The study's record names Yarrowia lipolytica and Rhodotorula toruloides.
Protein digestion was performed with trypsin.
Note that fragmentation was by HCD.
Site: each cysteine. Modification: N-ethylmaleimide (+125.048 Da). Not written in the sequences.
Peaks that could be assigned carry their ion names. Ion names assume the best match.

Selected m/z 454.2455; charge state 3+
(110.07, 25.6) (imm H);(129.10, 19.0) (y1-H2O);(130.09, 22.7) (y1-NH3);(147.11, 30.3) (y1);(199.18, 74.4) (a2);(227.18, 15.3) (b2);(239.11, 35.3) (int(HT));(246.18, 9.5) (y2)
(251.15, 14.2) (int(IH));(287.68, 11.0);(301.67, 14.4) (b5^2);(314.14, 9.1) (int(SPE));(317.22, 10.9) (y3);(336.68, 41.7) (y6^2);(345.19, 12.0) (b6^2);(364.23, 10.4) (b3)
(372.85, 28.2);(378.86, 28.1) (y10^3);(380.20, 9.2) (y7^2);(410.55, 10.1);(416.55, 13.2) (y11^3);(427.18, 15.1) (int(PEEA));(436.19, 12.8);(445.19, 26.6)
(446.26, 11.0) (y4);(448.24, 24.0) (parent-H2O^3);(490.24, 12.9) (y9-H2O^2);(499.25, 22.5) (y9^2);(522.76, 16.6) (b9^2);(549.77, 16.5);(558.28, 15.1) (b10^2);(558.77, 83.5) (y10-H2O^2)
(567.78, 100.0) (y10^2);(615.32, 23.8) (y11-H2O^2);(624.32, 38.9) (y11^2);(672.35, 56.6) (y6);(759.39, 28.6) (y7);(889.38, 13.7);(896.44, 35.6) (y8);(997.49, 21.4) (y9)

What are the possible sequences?
IIHTHSPEEAVK
Estimated probability: 99%